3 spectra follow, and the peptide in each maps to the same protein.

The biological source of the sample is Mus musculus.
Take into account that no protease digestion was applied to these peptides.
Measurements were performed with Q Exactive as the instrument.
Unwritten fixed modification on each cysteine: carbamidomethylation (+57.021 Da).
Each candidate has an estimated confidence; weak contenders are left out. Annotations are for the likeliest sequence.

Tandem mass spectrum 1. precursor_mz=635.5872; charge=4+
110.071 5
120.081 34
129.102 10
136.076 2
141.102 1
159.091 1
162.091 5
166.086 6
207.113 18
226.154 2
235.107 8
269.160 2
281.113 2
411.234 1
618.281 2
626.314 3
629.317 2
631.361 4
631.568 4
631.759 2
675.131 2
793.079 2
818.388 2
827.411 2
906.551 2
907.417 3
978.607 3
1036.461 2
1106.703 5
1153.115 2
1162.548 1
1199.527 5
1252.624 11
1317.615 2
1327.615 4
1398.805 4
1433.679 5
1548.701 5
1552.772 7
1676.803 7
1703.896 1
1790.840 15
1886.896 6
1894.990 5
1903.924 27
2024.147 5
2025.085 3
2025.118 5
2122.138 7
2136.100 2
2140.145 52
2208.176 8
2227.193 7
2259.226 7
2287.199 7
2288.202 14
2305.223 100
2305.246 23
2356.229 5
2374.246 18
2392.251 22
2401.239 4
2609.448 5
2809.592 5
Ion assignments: 166.086 y1+ +F; 281.113 y2+ +D; 907.417 y8+; 1036.461 y9+ +E; 1199.527 y10+ +Y; 1327.615 y11+ +K; 1552.772 y13+ +PK; 827.411 y14++ +T; 1894.990 y16+ +KL; 2208.176 y19+ +ANK; 2305.223 y20+ +P; 1153.115 y20++; 2392.251 y21+ +S; 235.107 b2+ +FS; 2259.226 b20+; 2374.246 b21+ +D; 2287.199 y20-H2O+; 2288.202 y20-NH3+; 2356.229 b21-H2O+; 207.113 a2+; 226.154 int(PK); 411.234 int(PANK); 120.081 imm. F; 136.076 imm. Y
Candidates, best first:
* FSPANKKLTPKKYEGGRELNDF	99%

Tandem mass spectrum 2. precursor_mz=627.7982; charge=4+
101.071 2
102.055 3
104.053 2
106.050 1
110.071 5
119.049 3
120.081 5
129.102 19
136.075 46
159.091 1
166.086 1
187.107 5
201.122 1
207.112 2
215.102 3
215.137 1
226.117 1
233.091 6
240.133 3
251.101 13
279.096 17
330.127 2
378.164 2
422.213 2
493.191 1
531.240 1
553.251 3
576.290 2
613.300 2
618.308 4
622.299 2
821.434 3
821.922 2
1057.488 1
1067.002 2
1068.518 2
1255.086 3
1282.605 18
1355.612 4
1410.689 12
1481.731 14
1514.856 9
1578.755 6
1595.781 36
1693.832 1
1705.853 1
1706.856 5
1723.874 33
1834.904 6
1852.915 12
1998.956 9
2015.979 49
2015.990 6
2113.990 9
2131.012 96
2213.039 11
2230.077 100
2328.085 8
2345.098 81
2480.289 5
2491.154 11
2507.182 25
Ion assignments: 613.300 y9++; 1282.605 y10+ +G; 1410.689 y11+ +K; 1481.731 y12+ +A; 1595.781 y13+ +N; 1723.874 y14+ +K; 1852.915 y15+ +E; 618.308 y15+++; 2015.990 y16+ +Y; 2131.012 y17+ +D; 2230.077 y18+ +V; 2345.098 y19+ +D; 279.096 b2+ +YD; 378.164 b3+ +V; 493.191 b4+ +D; 1578.755 y13-NH3+; 1705.853 y14-H2O+; 1706.856 y14-NH3+; 1834.904 y15-H2O+; 1998.956 y16-NH3+; 2113.990 y17-NH3+; 1057.488 y17-NH3++; 2213.039 y18-NH3+; 2328.085 y19-NH3+; 251.101 a2+; 187.107 int(DV-CO); 215.102 int(DV); 330.127 int(DVD); 102.055 imm. E; 104.053 imm. M; 136.075 imm. Y; 159.091 imm. W
Candidates, best first:
* YDVDYEKNAKGSNYWRNRVM	99%

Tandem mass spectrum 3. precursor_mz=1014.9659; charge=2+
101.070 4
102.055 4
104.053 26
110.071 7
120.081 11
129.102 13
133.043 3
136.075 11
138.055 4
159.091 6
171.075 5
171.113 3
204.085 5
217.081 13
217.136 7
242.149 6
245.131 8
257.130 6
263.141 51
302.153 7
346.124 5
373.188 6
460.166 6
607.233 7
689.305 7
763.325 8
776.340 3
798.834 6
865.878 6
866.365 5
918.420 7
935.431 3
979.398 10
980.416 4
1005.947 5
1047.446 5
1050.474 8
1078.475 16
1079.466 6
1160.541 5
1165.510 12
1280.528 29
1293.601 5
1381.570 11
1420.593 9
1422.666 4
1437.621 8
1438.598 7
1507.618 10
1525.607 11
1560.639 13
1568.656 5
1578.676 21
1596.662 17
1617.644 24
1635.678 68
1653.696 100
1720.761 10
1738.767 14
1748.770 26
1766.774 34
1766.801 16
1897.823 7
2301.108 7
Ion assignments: 263.141 y2+ +ML; 1422.666 y14+; 217.081 b2+ +TD; 346.124 b3+ +E; 460.166 b4+ +N; 607.233 b5+ +F; 979.398 b8+ +ESR; 1078.475 b9+ +V; 1165.510 b10+ +S; 1280.528 b11+ +D; 1381.570 b12+ +T; 1438.598 b13+ +G; 763.325 b14++ +S; 1596.662 b15+ +A; 798.834 b15++; 1653.696 b16+ +G; 1766.774 b17+ +L; 1897.823 b18+ +M; 245.131 y2-H2O+; 1420.593 b13-H2O+; 1507.618 b14-H2O+; 1578.676 b15-H2O+; 1635.678 b16-H2O+; 1748.770 b17-H2O+; 1050.474 a9+; 1005.947 precursor-H2O++; 171.113 int(GL); 242.149 int(AGL); 302.153 int(GLM); 373.188 int(AGLM); 102.055 imm. E; 104.053 imm. M; 120.081 imm. F
Candidates, best first:
* TDENFESRVSDTGSAGLML	99%

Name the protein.
Protein disulfide-isomerase A3 (Pdia3, P27773).

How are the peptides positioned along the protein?
TDENFESRVSDTGSAGLML (31-49), YDVDYEKNAKGSNYWRNRVM (265-284), FSPANKKLTPKKYEGGRELNDF (455-476).

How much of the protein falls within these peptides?
A total of 61 of 505 residues (12%).